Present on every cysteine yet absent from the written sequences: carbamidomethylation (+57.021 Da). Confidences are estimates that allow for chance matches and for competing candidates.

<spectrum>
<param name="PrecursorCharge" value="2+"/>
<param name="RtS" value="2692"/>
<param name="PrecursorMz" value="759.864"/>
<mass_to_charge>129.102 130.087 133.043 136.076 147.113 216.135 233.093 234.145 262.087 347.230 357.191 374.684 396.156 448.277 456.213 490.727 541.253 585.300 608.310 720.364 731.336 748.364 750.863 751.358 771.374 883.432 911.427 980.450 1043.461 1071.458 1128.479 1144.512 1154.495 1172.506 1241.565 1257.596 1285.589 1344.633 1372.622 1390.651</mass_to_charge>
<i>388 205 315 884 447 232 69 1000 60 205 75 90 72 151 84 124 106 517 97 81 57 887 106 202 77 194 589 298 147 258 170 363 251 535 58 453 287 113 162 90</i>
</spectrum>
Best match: RAEVEYYCTLSK
Match probability: 99%
Elemental formula: C66H103N17O22S; Theoretical neutral mass: 1517.7184 Da; Share of listed intensity explained: 91%; Bonds covered: 8 of 11; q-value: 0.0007
Annotation:
| m/z | ion |
|---|---|
| 129.102 | y(1)-H2O |
| 130.087 | y(1)-NH3 |
| 133.043 | imm C(cam) |
| 136.076 | imm Y |
| 147.113 | y(1) |
| 216.135 | y(2)-H2O |
| 234.145 | y(2) |
| 262.087 | internal CT |
| 347.230 | y(3) |
| 357.191 | b(3) |
| 374.684 | b(6)++ |
| 448.277 | y(4) |
| 456.213 | b(7)++ |
| 585.300 | b(5) |
| 608.310 | y(5) |
| 720.364 | a(6) |
| 731.336 | b(6)-NH3 |
| 748.364 | b(6) |
| 750.863 | precursor-H2O++ |
| 751.358 | precursor-NH3++ |
| 771.374 | y(6) |
| 883.432 | a(7) |
| 911.427 | b(7) |
| 1043.461 | a(8) |
| 1071.458 | b(8) |
| 1144.512 | a(9) |
| 1154.495 | b(9)-H2O |
| 1172.506 | b(9) |
| 1257.596 | a(10) |
| 1285.589 | b(10) |
| 1344.633 | a(11) |
| 1372.622 | b(11) |

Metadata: The sample: organism: Blastocrithidia nonstop; strain: p57; material: cells; extract: tryptic peptides (FASP). The proteins were cleaved with trypsin. Instrument used: LTQ Orbitrap Elite. Fragmentation used: HCD.